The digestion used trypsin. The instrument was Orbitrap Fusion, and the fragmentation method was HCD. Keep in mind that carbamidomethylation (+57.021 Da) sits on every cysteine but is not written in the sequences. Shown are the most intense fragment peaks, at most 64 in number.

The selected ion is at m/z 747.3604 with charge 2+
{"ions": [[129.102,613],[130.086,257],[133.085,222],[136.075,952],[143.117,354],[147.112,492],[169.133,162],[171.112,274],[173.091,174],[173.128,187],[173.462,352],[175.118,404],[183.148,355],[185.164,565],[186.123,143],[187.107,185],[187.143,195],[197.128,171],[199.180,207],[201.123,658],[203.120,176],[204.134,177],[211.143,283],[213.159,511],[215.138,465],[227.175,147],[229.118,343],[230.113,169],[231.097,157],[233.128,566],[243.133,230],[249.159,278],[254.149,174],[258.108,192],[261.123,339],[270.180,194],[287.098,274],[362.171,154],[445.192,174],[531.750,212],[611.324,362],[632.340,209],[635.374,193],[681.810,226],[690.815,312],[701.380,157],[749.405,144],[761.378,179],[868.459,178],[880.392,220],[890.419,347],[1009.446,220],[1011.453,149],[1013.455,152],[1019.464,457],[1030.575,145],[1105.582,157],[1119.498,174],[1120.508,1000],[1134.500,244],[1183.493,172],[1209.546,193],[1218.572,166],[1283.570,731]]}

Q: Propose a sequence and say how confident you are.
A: LPYTEEEEQLSR [secure]

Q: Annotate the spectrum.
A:
imm. Y 136.075
y1 175.118
a2 183.148
b2 211.143
internal-PYT 362.171
y5 632.340
y11-H2O²⁺ 681.810
y11²⁺ 690.815
y6 761.378
y7 890.419
y8 1019.464
y9 1120.508
y10 1283.570

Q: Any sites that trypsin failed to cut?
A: Missed sites: 0.

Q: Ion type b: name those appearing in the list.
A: b2.